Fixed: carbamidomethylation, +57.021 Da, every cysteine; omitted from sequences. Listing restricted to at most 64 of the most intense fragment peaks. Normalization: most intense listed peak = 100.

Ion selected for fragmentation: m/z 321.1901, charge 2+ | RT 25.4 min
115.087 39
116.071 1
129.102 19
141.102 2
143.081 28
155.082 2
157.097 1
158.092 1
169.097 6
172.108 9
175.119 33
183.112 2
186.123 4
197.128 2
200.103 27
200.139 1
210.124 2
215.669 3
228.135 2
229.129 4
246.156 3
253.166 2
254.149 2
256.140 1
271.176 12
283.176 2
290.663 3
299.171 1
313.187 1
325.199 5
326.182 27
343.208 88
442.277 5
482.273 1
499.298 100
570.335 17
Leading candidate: AAGVPAR
Confidence: confident
Modifications: none
Chemical formula: C27H48N10O8
Calculated monoisotopic mass: 640.3657 Da
Intensity explained: 95%
Source protein: Transglutaminase family protein (NAMH_1291, B9L5P6)
Position in protein: 228-234
Residues whose order the peaks leave open: none
Fragment ions: 499.298 -> y5, 343.208 -> y3, 115.087 -> a2, 175.119 -> y1, 143.081 -> b2, 326.182 -> y3-NH3, 200.103 -> b3, 129.102 -> int. GV-CO, 570.335 -> y6, 271.176 -> a4, 172.108 -> a3, 169.097 -> int. PA, 442.277 -> y4, 325.199 -> y3-H2O, 229.129 -> y2-NH3, 246.156 -> y2, 141.102 -> int. PA-CO, 228.135 -> int. AGV, 254.149 -> int. GVP, 197.128 -> int. VP, 158.092 -> y1-NH3, 157.097 -> int. GV, 482.273 -> y5-NH3, 299.171 -> b4

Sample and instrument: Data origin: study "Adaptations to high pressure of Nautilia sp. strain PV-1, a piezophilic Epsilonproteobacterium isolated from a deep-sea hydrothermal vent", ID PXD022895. Organism(s): Nautilia sp. PV-1. Experimental condition: strain: PV-1; material: cells; genome: NZ_CP026530. Digested with trypsin. Analysis was carried out on Q Exactive HF.